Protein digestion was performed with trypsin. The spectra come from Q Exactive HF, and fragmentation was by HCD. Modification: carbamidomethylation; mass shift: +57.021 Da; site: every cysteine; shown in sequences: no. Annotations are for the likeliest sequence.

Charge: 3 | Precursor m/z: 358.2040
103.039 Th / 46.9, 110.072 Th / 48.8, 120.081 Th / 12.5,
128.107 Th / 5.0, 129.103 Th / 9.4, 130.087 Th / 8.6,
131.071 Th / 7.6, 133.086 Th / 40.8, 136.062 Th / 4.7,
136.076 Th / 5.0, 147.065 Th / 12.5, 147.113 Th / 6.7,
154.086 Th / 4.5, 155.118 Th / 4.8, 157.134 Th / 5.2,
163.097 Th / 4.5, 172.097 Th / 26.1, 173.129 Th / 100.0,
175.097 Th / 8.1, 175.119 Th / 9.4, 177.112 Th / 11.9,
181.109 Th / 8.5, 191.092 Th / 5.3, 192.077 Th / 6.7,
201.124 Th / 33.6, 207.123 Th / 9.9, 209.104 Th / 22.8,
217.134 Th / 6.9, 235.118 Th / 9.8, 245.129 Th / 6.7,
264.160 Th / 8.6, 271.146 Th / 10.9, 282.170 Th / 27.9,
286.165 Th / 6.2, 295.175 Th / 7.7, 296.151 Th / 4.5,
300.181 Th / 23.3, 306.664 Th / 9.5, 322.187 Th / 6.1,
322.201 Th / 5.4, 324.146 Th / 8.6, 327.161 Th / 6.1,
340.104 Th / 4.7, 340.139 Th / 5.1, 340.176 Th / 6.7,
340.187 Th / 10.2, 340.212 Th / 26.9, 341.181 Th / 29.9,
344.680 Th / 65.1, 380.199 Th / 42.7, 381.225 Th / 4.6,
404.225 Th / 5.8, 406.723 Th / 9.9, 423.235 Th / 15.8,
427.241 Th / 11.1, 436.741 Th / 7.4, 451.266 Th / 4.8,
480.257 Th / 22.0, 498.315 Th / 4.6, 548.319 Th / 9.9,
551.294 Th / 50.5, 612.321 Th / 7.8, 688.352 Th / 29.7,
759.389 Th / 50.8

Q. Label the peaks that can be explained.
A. y2 = 322.187 | y3 = 423.235 | y4 = 551.294 | y5 = 688.352 | y5^2+ = 344.680 | y6 = 759.389 | y6^2+ = 380.199 | y7^2+ = 436.741 | y8^2+ = 480.257 | b2 = 201.124 | a2 = 173.129 | AH-CO internal = 181.109 | AH internal = 209.104 | immonium H = 110.072 | immonium F = 120.081

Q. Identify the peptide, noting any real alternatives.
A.
  LSIAHQTRF (0.99)

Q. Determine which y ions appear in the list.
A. y2, y3, y4, y5, y6, y7 and y8.